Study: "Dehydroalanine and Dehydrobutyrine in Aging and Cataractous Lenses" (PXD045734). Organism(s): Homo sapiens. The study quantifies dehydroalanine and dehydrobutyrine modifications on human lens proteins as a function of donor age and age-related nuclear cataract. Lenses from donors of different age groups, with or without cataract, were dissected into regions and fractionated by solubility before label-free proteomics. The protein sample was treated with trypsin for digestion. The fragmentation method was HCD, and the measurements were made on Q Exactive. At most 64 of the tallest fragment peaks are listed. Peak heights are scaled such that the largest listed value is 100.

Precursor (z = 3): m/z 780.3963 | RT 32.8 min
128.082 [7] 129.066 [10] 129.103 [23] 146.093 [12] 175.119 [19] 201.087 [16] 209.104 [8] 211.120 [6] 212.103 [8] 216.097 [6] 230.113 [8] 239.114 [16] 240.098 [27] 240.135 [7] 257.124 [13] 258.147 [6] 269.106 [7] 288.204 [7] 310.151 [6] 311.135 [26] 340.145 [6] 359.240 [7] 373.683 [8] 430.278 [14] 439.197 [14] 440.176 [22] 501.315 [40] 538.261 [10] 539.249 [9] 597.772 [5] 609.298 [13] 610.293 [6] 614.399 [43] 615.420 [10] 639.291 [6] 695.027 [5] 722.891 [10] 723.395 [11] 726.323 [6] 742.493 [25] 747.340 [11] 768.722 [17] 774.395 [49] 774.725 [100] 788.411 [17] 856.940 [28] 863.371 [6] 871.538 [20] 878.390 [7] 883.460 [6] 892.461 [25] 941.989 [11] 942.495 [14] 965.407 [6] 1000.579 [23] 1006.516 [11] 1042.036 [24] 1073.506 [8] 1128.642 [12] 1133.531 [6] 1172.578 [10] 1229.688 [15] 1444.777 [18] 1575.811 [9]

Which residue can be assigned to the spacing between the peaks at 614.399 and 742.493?
Here the gap is 128.094, a match for lysine (K) with its residue mass of 128.095.

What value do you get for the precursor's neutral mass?
The value is 2338.167 Da, the product of (m/z − 1.00728) and 3.

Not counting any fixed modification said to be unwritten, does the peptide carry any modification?
None.

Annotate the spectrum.
y1+ 175.119
y2+ 288.204
y3+ 359.240
y4+ 430.278
y5+ 501.315
y6+ 614.399
y7+ 742.493
y8+ 871.538
y9+ 1000.579
y10+ 1128.642
y11+ 1229.688
y13+ 1444.777
y13++ 722.891
y14+ 1575.811
y14++ 788.411
y15++ 856.940
y16++ 892.461
y17++ 941.989
y18++ 1006.516
y19++ 1042.036
y19+++ 695.027
b2+ 257.124
y16-H2O++ 883.460
b2-H2O+ 239.114
b2-NH3+ 240.098
b3-H2O+ 310.151
b3-NH3+ 311.135
b4-H2O+ 439.197
b4-NH3+ 440.176
b5-H2O+ 538.261
b5-NH3+ 539.249
b6-H2O+ 609.298
b7-NH3+ 747.340
b7-H2O++ 373.683
b8-NH3+ 878.390
b9-NH3+ 965.407
precursor-H2O+++ 774.395
precursor-NH3+++ 774.725
internal AE 201.087
internal AH 209.104
internal QT-H2O 212.103
internal SQ 216.097
internal QT 230.113
internal EK-H2O 240.135
internal EK 258.147
internal HM 269.106
internal AHM 340.145
y13++ isotope 723.395
y17++ isotope 942.495

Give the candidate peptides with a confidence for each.
QQAEVAHMSQTQEEKLAAALR [0.99]